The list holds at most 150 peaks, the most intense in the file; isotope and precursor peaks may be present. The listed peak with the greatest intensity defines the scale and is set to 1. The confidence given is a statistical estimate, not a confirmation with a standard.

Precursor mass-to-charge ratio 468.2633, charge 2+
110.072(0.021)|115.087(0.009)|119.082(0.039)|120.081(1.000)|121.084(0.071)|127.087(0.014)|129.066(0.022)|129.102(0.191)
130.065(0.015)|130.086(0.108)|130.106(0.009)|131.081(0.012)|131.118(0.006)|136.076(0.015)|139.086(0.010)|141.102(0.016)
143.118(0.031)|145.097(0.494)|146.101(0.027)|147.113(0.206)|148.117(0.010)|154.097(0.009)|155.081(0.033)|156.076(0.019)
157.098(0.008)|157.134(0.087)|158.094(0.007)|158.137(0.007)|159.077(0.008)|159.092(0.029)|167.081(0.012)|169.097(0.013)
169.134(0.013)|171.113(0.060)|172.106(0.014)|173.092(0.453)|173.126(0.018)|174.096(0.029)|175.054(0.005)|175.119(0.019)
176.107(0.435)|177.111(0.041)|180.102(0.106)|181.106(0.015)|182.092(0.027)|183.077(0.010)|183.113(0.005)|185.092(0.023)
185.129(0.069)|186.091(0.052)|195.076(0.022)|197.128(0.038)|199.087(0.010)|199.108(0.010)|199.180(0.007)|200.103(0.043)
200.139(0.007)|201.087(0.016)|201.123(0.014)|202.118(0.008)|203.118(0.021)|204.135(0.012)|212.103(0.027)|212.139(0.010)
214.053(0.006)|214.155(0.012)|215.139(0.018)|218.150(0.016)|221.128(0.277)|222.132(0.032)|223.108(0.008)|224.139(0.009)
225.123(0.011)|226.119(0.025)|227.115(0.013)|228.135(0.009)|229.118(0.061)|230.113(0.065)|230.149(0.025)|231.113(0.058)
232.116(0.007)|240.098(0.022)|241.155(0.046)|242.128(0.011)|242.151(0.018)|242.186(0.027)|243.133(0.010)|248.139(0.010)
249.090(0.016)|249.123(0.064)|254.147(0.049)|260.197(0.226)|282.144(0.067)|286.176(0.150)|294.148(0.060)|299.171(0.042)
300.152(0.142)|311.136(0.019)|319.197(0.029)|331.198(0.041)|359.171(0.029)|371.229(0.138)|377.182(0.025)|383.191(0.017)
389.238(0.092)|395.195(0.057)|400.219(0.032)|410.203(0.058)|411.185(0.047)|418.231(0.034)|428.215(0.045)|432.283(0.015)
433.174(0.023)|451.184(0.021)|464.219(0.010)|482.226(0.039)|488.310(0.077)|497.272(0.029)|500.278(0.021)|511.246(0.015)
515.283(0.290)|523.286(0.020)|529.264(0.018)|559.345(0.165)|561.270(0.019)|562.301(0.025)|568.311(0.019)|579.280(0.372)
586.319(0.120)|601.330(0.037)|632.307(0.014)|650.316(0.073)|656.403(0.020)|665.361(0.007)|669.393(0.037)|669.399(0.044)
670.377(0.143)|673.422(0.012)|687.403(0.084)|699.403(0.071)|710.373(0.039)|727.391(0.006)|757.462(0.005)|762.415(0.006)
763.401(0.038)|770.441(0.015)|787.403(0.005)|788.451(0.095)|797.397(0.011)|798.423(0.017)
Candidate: FTQAVELK
Probability correct: 0.99
Modifications: none
Mass error: -0.4 ppm
Intensity explained: 39%
Measured neutral mass: 934.512 Da
Specificity: one end was not made by the enzyme
Marked peaks: imm. F 120.081 | imm. F iso1 121.084 | y1-H2O+ 129.102 | y1-NH3+ 130.086 | y1-H2O+ iso1 130.106 | y1+ 147.113 | y1+ iso1 148.117 | a2+ 221.128 | a2+ iso1 222.132 | b2-H2O+ 231.113 | b2-H2O+ iso1 232.116 | y2-H2O+ 242.186 | b2+ 249.123 | y2+ 260.197 | QAV internal 299.171 | b3-H2O+ 359.171 | y3-H2O+ 371.229 | b3+ 377.182 | y3+ 389.238 | TQAV internal 400.219 | QAVE internal 428.215 | y4+ 488.310 | y5+ 559.345 | y6-H2O+ 669.393 | y6-NH3+ 670.377 | y6+ 687.403 | y7-H2O+ 770.441 | y7+ 788.451

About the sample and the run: The study covers Spodoptera frugiperda and Trichoplusia ni. The sample: strain: Sf21; material: cells; extract: tryptic peptides, high pH reversed-phase prefractionated; method: MaxQuant Andromeda peak list, HCD FTMS. Peptides were generated by digestion with trypsin. Peaks come from MaxQuant's processed lists, in which most multiply charged fragments are given as 1+.